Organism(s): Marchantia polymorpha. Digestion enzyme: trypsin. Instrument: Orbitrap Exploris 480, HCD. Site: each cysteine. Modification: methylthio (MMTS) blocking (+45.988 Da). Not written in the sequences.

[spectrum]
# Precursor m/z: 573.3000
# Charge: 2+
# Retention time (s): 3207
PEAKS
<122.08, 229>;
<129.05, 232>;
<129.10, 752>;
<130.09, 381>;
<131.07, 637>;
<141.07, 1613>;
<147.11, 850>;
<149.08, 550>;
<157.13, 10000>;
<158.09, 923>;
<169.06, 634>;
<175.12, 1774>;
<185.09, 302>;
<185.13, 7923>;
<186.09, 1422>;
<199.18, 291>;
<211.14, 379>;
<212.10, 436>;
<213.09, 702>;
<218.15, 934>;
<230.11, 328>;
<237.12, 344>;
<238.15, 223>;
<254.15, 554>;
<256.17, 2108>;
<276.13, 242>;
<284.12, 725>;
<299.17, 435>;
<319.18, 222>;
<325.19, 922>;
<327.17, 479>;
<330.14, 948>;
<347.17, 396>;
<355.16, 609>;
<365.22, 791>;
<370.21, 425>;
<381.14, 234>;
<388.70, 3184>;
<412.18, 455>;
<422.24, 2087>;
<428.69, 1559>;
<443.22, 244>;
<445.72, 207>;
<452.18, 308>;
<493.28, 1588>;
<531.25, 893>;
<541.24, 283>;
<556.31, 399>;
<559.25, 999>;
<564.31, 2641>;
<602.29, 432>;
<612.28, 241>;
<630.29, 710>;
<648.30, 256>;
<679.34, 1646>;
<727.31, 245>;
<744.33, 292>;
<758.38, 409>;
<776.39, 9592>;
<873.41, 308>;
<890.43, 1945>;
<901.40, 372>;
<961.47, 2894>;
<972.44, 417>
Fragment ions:
a2 157.13
y8 776.39
b2 185.13
y8 2+ 388.70
y10 961.47
y6 564.31
b3 256.17
y4 422.24
y9 890.43
y7 679.34
y5 493.28
internal-AN 186.09
internal-PDAAGF 559.25
y2 218.15
internal-AN-CO 158.09
y1 147.11
y3 365.22
y1-H2O 129.10
internal-PDA 284.12
internal-PD 213.09
internal-PDAA 355.16
internal-PDAAG 412.18
internal-NP 212.10
internal-LAN 299.17
b4 370.21
y8-H2O 758.38
internal-AAGF 347.17
y1-NH3 130.09
y9-NH3 873.41
internal-PD-CO 185.09
internal-AGF 276.13
b3-H2O 238.15
y9 2+ 445.72
Best match: ALANPDAAGFAK 0.99
Modified residues: none
Calculated mass: 1144.5877 Da
Precursor mass error: -1.9 ppm
Explained intensity: 77%
Backbone bonds with an ion: 10 of 11
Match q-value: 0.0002
Taxon: Marchantia polymorpha
Measured neutral mass: 1144.585 Da
Specificity: one end was not made by the enzyme
Order taken from the database: A1-L2